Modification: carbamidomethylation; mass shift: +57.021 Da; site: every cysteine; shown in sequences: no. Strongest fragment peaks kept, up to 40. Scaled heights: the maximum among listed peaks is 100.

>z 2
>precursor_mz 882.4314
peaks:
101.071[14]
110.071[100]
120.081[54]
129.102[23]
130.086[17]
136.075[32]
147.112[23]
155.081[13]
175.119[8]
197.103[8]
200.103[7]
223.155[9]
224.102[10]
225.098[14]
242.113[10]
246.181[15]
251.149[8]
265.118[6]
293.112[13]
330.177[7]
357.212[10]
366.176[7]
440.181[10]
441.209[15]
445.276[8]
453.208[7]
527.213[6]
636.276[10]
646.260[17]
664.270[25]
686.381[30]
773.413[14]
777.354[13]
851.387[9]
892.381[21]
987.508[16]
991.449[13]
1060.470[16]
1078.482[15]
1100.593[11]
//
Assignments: 147.11: y1 +K; 246.18: y2 +V; 445.28: y4 +AQ; 686.38: y7 +PGS; 773.41: y8 +S; 987.51: y10 +DV; 1100.59: y11 +I; 293.11: b2 +(+27.99)-TY; 440.18: b3 +F; 527.21: b4 +S; 664.27: b5 +H; 777.35: b6 +I; 892.38: b7 +D; 991.45: b8 +V; 1078.48: b9 +S; 129.10: y1-H2O; 130.09: y1-NH3; 357.21: y3-NH3; 646.26: b5-H2O; 1060.47: b9-H2O; 265.12: a2; 636.28: a5; 155.08: internal PG; 197.10: internal SH-CO; 200.10: internal AQ; 223.16: internal HI-CO; 224.10: internal SPG-H2O; 225.10: internal SH; 242.11: internal SPG; 251.15: internal HI; 366.18: internal HID; 441.21: internal PGSAQ; 453.21: internal SHID; 101.07: immonium Q; 110.07: immonium H; 120.08: immonium F; 136.08: immonium Y
Best match: (+27.99)-TYFSHIDVSPGSAQVK, probability 85%
Mods: formylation on the N-terminus
Elemental formula: C79H118N20O26
Matched intensity: 96%
Bond coverage: 11 of 15
Order taken from the database: T1-Y2, P10-S12, A13-Q14

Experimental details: The biological material was derived from Rattus norvegicus. Recorded for this sample: method: nanoLC-MS/MS, data-dependent acquisition, label-free. The peptides result from digestion with trypsin.